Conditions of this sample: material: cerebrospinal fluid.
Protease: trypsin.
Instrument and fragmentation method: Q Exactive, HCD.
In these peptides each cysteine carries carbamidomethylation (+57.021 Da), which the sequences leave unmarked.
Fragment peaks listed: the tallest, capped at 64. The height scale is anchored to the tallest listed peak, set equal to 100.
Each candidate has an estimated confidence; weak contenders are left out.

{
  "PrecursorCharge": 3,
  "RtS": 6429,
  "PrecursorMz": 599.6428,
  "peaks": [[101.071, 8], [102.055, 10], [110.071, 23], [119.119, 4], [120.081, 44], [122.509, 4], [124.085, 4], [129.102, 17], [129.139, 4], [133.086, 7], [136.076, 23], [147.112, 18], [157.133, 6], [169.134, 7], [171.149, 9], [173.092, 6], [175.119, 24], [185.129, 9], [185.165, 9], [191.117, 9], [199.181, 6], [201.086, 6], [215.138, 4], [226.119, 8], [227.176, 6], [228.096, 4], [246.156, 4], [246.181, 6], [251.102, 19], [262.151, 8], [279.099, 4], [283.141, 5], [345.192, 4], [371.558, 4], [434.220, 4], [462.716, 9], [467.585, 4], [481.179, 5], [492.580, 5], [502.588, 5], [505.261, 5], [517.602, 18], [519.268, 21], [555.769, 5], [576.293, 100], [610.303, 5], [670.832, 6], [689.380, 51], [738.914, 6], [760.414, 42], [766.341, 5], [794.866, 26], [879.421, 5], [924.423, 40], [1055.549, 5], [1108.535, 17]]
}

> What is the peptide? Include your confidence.
LMVHEGQELALGCLAR (very high, 99%)

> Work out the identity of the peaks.
101.07 -> imm. Q, 102.06 -> imm. E, 110.07 -> imm. H, 157.13 -> int LA-CO, 175.12 -> y1, 185.13 -> int LA, 246.16 -> y2, 345.19 -> y6^2, 462.72 -> b8^2, 519.27 -> y4, 576.29 -> y5, 610.30 -> b5, 689.38 -> y6, 760.41 -> y7, 924.42 -> b8

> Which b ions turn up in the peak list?
b5 and b8.

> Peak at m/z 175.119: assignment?
The peak at m/z 175.119 is y1: the last residue (R), charge 1+.